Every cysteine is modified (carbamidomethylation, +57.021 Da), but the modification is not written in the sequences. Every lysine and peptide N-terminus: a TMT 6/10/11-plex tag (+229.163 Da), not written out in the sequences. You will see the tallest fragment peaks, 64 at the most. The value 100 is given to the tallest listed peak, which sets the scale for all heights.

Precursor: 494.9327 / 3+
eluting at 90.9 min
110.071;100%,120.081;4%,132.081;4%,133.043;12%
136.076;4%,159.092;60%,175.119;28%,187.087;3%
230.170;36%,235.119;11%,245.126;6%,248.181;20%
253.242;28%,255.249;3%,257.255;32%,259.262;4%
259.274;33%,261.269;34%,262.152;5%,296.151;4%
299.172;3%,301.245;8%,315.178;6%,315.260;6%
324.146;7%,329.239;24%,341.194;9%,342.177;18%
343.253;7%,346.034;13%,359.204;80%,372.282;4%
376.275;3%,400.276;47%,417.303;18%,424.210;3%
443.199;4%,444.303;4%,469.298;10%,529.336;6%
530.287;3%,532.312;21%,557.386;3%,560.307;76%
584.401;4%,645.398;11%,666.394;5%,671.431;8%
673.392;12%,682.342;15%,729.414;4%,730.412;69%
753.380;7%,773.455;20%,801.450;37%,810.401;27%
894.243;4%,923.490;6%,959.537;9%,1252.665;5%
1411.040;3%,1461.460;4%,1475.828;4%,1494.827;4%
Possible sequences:
  VACIGAWHPSR (confidence 99%)
Molecular formula: C63[13C]4H104N19[15N]O16S
Mass error: -0.1 ppm
Matched intensity: 71%
Species: Mytilus galloprovincialis
Stretches of unproven order: W7-H8
Peak assignments: 110.07 (H immonium) | 359.20 (y3) | 560.31 (b3) | 730.41 (b5) | 159.09 (W immonium) | 400.28 (b2) | 801.45 (b6) | 230.17 (whole tag) | 175.12 (y1) | 810.40 (y7) | 329.24 (b1) | 532.31 (a3) | 773.46 (a6) | 342.18 (y3-NH3) | 682.34 (y5) | 133.04 (C(cam) immonium) | 673.39 (b4) | 235.12 (internal-HP) | 645.40 (a4) | 341.19 (y3-H2O) | 301.25 (a1) | 324.15 (internal-WH) | 753.38 (y6) | 923.49 (y8) | 245.13 (y2-NH3) | 262.15 (y2) | 296.15 (internal-WH-CO) | 372.28 (a2)

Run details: Biological source: Mytilus galloprovincialis. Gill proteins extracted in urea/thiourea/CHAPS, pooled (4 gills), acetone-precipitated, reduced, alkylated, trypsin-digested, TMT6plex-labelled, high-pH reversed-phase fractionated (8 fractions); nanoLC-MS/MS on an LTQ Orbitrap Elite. The sample: run type: fraction series; material: gills; mixed conditions: control, solvent control (acetone) and TDCPP 10 µg/L at 7 and 28 days; extract: high pH reversed-phase peptide fraction; fraction: fraction 8. The enzyme used for digestion was trypsin. Source instrument: LTQ Orbitrap Elite.